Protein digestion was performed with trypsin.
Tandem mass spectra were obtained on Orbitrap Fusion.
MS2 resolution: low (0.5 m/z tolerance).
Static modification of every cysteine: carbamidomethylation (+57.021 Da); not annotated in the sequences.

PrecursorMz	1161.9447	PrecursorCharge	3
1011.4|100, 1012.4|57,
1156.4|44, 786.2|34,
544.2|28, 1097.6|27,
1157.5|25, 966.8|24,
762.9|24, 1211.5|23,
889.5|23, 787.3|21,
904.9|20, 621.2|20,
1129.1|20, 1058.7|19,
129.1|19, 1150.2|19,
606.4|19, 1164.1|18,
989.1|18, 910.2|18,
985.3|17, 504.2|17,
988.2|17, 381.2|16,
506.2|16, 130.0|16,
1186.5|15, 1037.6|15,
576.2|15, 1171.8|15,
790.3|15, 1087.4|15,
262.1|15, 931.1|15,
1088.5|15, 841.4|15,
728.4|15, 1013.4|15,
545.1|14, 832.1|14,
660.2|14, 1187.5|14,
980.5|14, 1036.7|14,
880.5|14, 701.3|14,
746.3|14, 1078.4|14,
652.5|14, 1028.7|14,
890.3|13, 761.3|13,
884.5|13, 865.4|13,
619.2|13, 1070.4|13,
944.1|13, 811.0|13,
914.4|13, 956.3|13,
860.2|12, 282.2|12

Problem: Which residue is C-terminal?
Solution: Lysine, written K.

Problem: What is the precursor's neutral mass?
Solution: By the relation M = (m/z − 1.00728) × 3, M is 3482.812 Da.

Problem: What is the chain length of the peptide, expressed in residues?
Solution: The peptide is 33 residues long.

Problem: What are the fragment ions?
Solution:
y2 +DK: 262.1
y7: 786.2
y8 +K: 914.4
y9 +P: 1011.4
y9++: 506.2
y11 +SI: 1211.5
y11++: 606.4
y14++ +LTV: 762.9
y16++ +GV: 841.4
b6: 660.2
b8 +AE: 860.2
b9 +Q: 988.2
b11 +VV: 1186.5
b13++ +SQ: 701.3
b18++: 931.1
b19++ +V: 980.5
b10-NH3: 1070.4
b10++ or y5-NH3: 544.2
b10 or b21++: 1087.4
y7 13C: 787.3
y9 13C: 1012.4
b11 13C: 1187.5

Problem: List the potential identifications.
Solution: VPDGYKAEQVVSQLSSDGVLTVSIPKPQAVEDK (secure)

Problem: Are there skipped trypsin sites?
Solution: Yes: after K6 (1 in all).

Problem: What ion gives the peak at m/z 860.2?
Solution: Peak m/z 860.2 -> b8: the first 8 residues (VPDGYKAE), charge 1+.

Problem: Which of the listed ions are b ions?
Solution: b6, b8, b9, b11, b13, b18 and b19.